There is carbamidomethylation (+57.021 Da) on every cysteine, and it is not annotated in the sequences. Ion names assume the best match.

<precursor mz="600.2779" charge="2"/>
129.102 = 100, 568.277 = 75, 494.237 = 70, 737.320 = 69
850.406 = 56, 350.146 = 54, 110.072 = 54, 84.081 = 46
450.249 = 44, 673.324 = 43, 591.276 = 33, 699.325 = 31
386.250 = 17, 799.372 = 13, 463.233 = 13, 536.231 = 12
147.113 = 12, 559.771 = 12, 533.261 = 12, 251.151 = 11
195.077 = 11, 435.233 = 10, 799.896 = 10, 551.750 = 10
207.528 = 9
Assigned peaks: 147.113 (y1) | 450.249 (y3) | 737.320 (y6) | 850.406 (y7) | 494.237 (y8++) | 551.750 (y9++) | 350.146 (b3) | 463.233 (b4) | 129.102 (y1-H2O) | 386.250 (y3-CH4SO) | 673.324 (y6-CH4SO) | 195.077 (b2-H2O) | 435.233 (a4) | 568.277 (p-CH4SO++) | 591.276 (p-H2O++) | 251.151 (int(HL)) | 84.081 (K-NH3 immonium) | 110.072 (H immonium)
Top candidate: PDHLGDDM[Oxidation]RK, secure
Mods: oxidation on M8; Chemical formula: C48H78N16O18S; Precursor error: +1.0 ppm; Bonds covered: 6 of 9; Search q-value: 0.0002; Source protein: 26S proteasome regulatory subunit 7 (100113655, A0A7M7G840); Position in protein: 2-11; Observed mass: 1198.541 Da

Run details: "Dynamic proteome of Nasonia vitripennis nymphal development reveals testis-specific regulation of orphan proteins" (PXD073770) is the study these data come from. The sample is from Nasonia vitripennis. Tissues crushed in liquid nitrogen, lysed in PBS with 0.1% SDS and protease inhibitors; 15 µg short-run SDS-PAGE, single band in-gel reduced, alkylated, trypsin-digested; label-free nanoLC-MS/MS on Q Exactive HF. Digestion: trypsin. What were the spectra measured on? Q Exactive HF.